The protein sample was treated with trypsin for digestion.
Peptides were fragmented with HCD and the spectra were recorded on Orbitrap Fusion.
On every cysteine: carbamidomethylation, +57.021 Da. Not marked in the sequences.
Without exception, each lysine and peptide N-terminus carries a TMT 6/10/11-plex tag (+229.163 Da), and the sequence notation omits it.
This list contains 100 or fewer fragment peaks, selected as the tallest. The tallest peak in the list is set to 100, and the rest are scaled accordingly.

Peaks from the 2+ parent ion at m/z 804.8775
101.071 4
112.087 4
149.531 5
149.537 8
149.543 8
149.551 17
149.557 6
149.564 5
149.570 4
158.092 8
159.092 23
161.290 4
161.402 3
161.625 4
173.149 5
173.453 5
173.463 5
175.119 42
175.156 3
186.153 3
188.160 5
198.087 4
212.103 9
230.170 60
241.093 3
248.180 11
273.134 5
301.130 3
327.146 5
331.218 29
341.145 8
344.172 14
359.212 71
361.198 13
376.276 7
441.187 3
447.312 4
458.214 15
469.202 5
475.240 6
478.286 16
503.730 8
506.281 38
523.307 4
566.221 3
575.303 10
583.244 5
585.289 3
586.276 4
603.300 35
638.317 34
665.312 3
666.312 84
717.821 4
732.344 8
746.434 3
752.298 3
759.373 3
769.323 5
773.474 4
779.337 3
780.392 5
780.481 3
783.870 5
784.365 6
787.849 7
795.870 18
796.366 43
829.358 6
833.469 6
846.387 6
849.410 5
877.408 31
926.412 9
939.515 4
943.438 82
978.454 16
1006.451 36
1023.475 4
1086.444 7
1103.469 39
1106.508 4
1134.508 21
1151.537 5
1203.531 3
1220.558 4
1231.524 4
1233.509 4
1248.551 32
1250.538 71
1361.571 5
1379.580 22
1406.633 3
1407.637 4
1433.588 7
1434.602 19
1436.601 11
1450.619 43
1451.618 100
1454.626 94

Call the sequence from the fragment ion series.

Taking the precursor at m/z 804.8775 with its charge of 2+, we get a neutral mass of 1607.740 Da.

Reading from the C-terminal end, the y series starts at water plus a proton (19.018):
y1 175.119: +156.101 = R
y2 361.198: +186.079 = W
y3 475.240: +114.042 = N
y4 603.300: +128.060 = Q
y5 732.344: +129.044 = E
y6 846.387: +114.043 = N
y7 943.438: +97.051 = P
y8 1103.469: +160.031 = C(+57.02)
y9 1250.538: +147.069 = F
Delta mass, final y ion to intact peptide (MH+): 358.21 = E with the terminal +229.16

b series (read from the N-terminus; start 1.007, a proton):
b1 359.212: +358.205 = E with the terminal +229.16
b2 506.281: +147.069 = F
b3 666.312: +160.031 = C(+57.02)
b5 877.408: +211.096 = a gap that fits N + P (order open)
b6 1006.451: +129.043 = E
b7 1134.508: +128.057 = Q
b8 1248.551: +114.043 = N
Step from the final b ion to the whole peptide (MH+ - H2O): 342.19 = a gap that fits R + W (order open)

The matched sequence, EFCPNEQNWR, has a theoretical mass of 1607.735 Da.

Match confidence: high
Peaks accounted for: 101.071 imm. Q | 112.087 imm. R-NH3 | 158.092 y1-NH3 | 159.092 imm. W | 175.119 y1 | 212.103 internal PN | 230.170 cleaved tag | 273.134 internal NW-CO | 301.130 internal NW | 331.218 a1 | 341.145 internal PNE | 344.172 y2-NH3 | 359.212 b1 | 361.198 y2 | 458.214 y3-NH3 | 469.202 internal PNEQ | 475.240 y3 | 478.286 a2 | 506.281 b2 | 583.244 internal PNEQN | 585.289 y4-H2O | 586.276 y4-NH3 | 603.300 y4 | 638.317 a3 | 666.312 b3 | 732.344 y5 | 769.323 internal PNEQNW | 795.870 parent-H2O²⁺ | 796.366 parent-NH3²⁺ | 829.358 y6-NH3 | 846.387 y6 | 849.410 a5 | 877.408 b5 | 926.412 y7-NH3 | 943.438 y7 | 978.454 a6 | 1006.451 b6 | 1086.444 y8-NH3 | 1103.469 y8 | 1106.508 a7 | 1134.508 b7 | 1220.558 a8 | 1231.524 b8-NH3 | 1233.509 y9-NH3 | 1248.551 b8 | 1250.538 y9